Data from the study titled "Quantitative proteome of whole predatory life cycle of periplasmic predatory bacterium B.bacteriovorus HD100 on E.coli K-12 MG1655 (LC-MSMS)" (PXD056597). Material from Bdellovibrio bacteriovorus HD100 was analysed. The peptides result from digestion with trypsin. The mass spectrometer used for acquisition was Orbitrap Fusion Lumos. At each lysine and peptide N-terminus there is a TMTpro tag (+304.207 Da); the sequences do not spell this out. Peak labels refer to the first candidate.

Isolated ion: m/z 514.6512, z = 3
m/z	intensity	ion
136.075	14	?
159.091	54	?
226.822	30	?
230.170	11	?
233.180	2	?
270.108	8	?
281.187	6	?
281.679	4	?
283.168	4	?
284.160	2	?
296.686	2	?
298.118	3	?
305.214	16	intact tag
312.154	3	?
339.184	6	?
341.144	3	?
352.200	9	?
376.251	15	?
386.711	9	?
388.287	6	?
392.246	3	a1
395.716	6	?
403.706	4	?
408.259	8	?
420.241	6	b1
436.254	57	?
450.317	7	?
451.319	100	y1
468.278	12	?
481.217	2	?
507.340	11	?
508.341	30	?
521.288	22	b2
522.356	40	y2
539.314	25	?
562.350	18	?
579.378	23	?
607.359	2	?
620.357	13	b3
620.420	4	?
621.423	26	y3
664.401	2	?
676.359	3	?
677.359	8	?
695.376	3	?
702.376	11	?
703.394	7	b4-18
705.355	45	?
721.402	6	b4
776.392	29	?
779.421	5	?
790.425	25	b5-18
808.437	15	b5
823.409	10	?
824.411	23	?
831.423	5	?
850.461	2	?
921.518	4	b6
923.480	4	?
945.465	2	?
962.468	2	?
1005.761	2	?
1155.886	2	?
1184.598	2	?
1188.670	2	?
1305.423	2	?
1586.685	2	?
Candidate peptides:
1) DTVTSIVAK	very strong
Modified residues: only the fixed ones | Formula: C56[13C]14H122N12[15N]4O21 | Precursor mass error: -0.2 ppm | Explained intensity: 33% | Bond coverage: 8 of 8 | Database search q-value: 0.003 | Protein match: Porin (Bd0459, Q6MQK7) | Protein positions: 254-262